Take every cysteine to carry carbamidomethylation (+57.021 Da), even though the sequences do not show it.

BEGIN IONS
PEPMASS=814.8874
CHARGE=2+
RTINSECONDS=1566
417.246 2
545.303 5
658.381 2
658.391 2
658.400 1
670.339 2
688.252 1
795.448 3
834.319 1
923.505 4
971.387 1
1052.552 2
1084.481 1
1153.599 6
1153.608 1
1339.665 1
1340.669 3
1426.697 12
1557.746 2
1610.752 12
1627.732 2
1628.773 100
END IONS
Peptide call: AMSGETEQHLQLER
How sure: 0.99
Mods: none
Formula: C66H109N21O25S
Monoisotopic mass: 1627.7624 Da
Mass error: -1.3 ppm
Cleavages seen: 10 of 13
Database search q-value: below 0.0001
Residues the ladder does not order: G4-E5, L12-R14
Explained peaks:
417.246	y3
545.303	y4
658.391	y5
795.448	y6
923.505	y7
1052.552	y8
1153.599	y9
1339.665	y11
670.339	y11^2
1426.697	y12
1557.746	y13
834.319	b8
971.387	b9
1084.481	b10
688.252	b7-18
1628.773	prec

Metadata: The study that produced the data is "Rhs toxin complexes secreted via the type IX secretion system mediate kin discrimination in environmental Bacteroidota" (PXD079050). Origin (species): Chryseobacterium nematophagum. The sample: material: culture supernatant (secreted proteins); genotype: wild type; time: overnight culture; extract: TCA precipitation. The protease used was trypsin. Spectra from timsTOF HT.